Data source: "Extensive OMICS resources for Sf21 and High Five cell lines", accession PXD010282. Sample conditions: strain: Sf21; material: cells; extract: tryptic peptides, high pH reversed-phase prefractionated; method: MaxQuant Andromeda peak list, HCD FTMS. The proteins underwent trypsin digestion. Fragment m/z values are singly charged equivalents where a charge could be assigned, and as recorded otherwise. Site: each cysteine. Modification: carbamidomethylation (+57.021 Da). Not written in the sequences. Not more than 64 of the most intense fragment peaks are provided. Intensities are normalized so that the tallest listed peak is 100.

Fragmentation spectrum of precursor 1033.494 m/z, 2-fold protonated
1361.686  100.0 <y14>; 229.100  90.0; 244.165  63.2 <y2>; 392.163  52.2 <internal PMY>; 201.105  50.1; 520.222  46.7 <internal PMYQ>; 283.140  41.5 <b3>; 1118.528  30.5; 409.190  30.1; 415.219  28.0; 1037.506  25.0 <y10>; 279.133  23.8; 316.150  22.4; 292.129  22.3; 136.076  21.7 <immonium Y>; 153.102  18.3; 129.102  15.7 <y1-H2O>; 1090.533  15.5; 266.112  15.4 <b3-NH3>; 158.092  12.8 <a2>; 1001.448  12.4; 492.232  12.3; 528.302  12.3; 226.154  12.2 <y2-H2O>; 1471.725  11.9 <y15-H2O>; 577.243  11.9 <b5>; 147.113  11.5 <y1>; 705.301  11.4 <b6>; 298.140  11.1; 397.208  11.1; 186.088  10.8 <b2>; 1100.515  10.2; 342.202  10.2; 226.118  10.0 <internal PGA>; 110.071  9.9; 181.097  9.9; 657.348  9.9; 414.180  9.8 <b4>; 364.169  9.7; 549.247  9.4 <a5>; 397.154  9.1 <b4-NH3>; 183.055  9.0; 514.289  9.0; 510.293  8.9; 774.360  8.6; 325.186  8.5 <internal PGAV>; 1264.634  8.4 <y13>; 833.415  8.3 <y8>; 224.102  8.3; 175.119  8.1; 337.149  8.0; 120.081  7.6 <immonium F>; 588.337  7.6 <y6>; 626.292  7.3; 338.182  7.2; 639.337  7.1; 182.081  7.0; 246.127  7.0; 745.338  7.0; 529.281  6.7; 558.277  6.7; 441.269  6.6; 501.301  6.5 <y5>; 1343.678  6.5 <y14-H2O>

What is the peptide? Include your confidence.
NAPMYQPGAVGFNMSTGVPK
Posterior probability: 99%

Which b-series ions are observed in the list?
b2, b3, b4, b5 and b6.

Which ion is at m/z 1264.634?
The ion y13 accounts for m/z 1264.634: the last 13 residues (GAVGFNMSTGVPK), charge 1+.